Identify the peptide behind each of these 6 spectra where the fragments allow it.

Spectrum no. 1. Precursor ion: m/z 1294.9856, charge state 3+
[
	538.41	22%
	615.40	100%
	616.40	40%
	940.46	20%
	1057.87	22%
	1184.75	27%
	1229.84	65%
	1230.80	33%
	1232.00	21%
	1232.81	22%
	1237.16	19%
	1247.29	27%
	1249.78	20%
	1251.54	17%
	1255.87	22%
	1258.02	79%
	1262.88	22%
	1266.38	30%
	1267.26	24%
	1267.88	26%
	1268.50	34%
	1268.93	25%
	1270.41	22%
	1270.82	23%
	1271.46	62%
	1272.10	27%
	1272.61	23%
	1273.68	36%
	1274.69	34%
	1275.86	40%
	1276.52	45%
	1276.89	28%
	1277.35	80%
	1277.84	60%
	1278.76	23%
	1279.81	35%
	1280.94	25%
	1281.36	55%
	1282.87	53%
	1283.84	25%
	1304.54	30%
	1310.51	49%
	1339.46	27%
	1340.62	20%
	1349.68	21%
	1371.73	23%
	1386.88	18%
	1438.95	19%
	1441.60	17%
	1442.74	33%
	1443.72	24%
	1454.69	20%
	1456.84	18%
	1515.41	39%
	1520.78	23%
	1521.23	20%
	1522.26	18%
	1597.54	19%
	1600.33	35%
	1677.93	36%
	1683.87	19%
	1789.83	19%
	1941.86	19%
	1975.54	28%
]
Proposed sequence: (itraq8)-TTTSEELEDMLESGNPAIFASGIIMDSSISK(itraq8) with an M+1 precursor - 0.60
Observed mass: 3881.935 Da (M+1 peak)
Marked peaks: 538.41 y2, 940.46 y6, 1184.75 y8, 1310.51 b9, 1683.87 b12, 1941.86 b15, 1349.68 b23 2+, 1255.87 b21-H2O 2+, 1441.60 b10 or y11

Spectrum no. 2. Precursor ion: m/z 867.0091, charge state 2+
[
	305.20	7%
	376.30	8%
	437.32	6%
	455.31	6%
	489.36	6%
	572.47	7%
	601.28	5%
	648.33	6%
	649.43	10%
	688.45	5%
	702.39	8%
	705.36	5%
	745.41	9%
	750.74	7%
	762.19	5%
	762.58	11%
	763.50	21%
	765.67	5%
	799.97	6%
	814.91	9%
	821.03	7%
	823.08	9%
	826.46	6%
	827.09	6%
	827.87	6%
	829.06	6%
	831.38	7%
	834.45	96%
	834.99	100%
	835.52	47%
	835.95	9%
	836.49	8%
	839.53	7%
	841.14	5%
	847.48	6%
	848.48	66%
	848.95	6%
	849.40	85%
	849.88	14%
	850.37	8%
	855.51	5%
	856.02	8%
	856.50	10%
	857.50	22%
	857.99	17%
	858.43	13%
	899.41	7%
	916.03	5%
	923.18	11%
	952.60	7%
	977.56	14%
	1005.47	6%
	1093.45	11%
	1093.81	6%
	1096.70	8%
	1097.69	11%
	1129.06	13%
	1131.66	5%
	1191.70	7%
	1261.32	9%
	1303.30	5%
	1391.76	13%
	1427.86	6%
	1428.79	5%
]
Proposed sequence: (itraq8)-ALM(ox)GSPQLVAAVVR with an M+1 precursor - 0.60; or (itraq8)-LARRGVSSPVETR with an M+1 precursor - 0.05
More than one sequence is compatible with the scan.
Observed mass: 1732.004 Da (M+1 peak)
Marked peaks (best match): 855.51 y8, 952.60 y9, 1096.70 y11, 376.30 b1, 489.36 b2, 1005.47 b7, 762.58 b5-H2O, 849.40 a6, 977.56 a7, 857.50 parent-H2O 2+

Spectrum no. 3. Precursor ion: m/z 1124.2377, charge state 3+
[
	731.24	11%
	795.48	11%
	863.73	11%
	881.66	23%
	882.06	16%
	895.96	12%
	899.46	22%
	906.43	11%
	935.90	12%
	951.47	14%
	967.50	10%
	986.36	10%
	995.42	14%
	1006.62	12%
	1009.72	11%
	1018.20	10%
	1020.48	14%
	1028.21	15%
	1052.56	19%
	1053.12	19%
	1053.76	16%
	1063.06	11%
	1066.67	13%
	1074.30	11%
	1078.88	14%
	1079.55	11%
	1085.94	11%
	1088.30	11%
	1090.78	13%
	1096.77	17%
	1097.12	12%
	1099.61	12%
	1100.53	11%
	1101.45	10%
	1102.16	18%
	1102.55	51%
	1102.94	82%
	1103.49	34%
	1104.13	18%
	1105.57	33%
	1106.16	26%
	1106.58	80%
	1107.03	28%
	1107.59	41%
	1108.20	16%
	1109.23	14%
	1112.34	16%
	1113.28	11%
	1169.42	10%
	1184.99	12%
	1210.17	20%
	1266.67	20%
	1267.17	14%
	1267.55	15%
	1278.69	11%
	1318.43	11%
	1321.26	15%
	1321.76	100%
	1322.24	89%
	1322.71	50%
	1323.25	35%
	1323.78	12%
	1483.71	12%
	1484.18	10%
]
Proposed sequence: (itraq8)-VLYDAEISQIHQSVTDTN(deam)VILSM(ox)DNSR with an M+1 precursor - 0.20; or (itraq8)-VLYDAEISQIHQ(deam)SVTDTNVILSM(ox)DNSR with an M+1 precursor - 0.15
Observed mass: 3369.691 Da (M+1 peak)
Marked peaks (best match): 1483.71 y26 2+, 1052.56 b16 2+, 1102.94 b17 2+, 1266.67 b20 2+

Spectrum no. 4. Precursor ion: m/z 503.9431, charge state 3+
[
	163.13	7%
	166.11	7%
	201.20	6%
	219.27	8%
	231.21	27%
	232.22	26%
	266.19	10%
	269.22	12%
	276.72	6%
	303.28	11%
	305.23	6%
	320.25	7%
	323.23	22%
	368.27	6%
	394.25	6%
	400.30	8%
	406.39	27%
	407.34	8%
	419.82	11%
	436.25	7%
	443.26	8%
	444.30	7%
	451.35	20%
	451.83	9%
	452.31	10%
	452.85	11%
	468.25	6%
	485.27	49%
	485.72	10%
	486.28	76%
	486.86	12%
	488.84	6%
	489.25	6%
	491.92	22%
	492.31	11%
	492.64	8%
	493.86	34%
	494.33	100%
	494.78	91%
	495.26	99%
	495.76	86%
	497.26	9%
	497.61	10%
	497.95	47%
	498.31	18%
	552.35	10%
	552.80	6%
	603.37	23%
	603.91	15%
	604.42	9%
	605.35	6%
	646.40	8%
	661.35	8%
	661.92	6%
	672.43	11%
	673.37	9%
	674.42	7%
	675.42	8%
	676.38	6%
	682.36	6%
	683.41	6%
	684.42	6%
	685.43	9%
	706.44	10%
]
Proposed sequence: STLVGHDTFTK(itraq8) - 0.40
Observed mass: 1508.807 Da
Marked peaks: 451.35 y1, 552.35 y2, 661.35 y9 2+, 406.39 b8 2+, 497.95 parent-H2O 3+

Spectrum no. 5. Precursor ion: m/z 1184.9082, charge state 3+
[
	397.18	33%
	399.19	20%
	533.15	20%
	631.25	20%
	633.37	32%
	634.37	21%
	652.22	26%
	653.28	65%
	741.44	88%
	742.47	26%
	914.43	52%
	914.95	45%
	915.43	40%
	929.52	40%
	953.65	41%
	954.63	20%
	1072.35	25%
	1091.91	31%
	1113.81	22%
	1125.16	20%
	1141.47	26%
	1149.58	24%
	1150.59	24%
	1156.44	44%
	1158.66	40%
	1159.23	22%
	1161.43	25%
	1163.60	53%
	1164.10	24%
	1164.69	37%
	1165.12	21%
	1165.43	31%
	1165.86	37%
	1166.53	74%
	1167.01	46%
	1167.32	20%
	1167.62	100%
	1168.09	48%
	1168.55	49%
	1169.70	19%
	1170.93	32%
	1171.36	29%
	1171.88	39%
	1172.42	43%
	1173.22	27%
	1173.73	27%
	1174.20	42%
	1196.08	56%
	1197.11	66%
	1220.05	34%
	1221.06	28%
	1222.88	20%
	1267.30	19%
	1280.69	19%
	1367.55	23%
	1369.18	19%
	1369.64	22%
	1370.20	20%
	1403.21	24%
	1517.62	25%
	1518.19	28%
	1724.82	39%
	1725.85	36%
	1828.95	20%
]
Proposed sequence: (itraq8)-SLGYDLPMVEEGEPDPEFEAILDTVDPNR with an M+1 precursor - 0.60
Observed mass: 3551.703 Da (M+1 peak)
Marked peaks: 929.52 y8, 1113.81 y10, 914.43 y16 2+, 1072.35 y19 2+, 953.65 b6, 1280.69 b9, 1724.82 b13, 1220.05 b19 2+, 1163.60 b8-H2O, 954.63 b6 iso1, 1725.85 b13 iso1

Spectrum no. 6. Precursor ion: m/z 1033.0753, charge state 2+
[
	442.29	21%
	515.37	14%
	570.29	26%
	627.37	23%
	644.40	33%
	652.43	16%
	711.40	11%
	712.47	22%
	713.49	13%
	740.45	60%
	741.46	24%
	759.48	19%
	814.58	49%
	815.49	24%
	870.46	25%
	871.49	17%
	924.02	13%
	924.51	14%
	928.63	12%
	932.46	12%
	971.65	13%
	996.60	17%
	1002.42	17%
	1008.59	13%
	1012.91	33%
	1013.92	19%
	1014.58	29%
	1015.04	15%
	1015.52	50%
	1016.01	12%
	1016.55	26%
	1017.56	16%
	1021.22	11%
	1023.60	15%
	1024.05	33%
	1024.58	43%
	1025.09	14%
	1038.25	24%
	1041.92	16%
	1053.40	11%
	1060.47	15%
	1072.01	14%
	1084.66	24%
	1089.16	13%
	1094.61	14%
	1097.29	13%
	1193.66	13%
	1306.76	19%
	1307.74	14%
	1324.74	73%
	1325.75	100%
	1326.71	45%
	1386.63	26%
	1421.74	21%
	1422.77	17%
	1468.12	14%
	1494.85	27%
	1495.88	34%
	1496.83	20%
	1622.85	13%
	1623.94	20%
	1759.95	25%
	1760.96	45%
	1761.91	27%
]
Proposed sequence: (itraq8)-HQGLPQEVLN(deam)ENLLR - 0.95; or (itraq8)-HQGLPQEVLNENLLR with an M+1 precursor - 0.05
The 1 Da shift has two readings: isotope or deamidation.
Matched intensity: 44%
Backbone bonds with an ion: 9 of 14
Observed mass: 2064.136 Da
Marked peaks (best match): 515.37 y4, 644.40 y5, 759.48 y6, 971.65 y8, 1325.75 y11, 1495.88 y13, 1623.94 y14, 442.29 b1, 570.29 b2, 627.37 b3, 740.45 b4, 1094.61 b7, 1193.66 b8, 1306.76 b9, 1759.95 b13-H2O, 1760.96 b13-NH3, 712.47 a4, 1421.74 b10 or y12-NH3, 1024.05 parent-H2O 2+, 741.46 b4 iso1, 1326.71 y11 iso1, 1496.83 y13 iso1, 1761.91 b13-NH3 iso1

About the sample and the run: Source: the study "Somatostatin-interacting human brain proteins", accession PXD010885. Sample organism: Homo sapiens. Streptavidin bead capture with biotinylated SST baits, acidic elution, TCEP reduction, 4-vinylpyridine alkylation, trypsin digestion, iTRAQ 8-plex labelling, pooled; C18 or high pH fractionation; nanoLC C18 on Orbitrap Fusion, SPS-MS3 (CID MS2, HCD MS3). Sample conditions: material: brain frontal lobe extract; clinical group: non-dementia postmortem; extract: streptavidin affinity capture eluate with biotinylated somatostatin peptide baits; mixed baits: SST28, SST14, SST14Δ7–10 control. Proteins were subjected to digestion with trypsin. Acquired on Orbitrap Fusion ETD with CID. Expect fragment mass errors of up to 0.5 m/z.